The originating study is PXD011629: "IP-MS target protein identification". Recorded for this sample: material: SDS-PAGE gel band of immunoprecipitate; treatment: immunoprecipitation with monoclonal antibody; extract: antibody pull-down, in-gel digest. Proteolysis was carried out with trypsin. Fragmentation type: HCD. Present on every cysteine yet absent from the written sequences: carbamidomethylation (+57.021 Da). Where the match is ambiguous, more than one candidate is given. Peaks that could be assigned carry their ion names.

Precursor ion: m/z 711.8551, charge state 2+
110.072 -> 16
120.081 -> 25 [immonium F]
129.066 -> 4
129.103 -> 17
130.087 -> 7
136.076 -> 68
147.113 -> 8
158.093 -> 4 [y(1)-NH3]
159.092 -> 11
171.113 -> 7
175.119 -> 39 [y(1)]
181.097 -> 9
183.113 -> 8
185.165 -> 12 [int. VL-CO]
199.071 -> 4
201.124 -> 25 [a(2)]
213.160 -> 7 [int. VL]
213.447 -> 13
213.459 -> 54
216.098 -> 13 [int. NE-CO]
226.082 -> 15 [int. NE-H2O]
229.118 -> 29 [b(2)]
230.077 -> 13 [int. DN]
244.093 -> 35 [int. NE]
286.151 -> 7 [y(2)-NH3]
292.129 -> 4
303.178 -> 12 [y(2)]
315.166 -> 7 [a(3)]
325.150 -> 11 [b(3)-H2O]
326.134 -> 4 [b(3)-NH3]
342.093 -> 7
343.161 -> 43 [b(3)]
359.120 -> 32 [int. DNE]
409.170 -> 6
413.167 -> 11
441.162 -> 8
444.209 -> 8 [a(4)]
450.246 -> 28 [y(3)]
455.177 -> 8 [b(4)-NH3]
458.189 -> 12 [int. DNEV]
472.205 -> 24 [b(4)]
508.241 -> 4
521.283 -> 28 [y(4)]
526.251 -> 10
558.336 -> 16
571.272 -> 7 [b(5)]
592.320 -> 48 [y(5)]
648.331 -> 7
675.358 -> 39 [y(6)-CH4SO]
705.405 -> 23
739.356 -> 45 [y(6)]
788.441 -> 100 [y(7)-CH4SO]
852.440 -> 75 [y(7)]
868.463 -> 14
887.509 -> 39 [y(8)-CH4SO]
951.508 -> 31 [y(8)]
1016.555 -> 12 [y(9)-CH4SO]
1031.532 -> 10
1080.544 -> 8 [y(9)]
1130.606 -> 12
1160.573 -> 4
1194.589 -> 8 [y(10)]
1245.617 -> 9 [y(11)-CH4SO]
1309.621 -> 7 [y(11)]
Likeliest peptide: IDNEVLM[+15.9949]AAFQR
P(correct): 99%
Precursor error: -1.2 ppm
Share of listed intensity explained: 71%
Bond coverage: 11 of 11
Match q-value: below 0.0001
Protein: Protein mono-ADP-ribosyltransferase PARP9 (PARP9, Q8IXQ6)
Protein positions: 674-685
Measured neutral mass: 1421.696 Da
Residues whose order the peaks leave open: none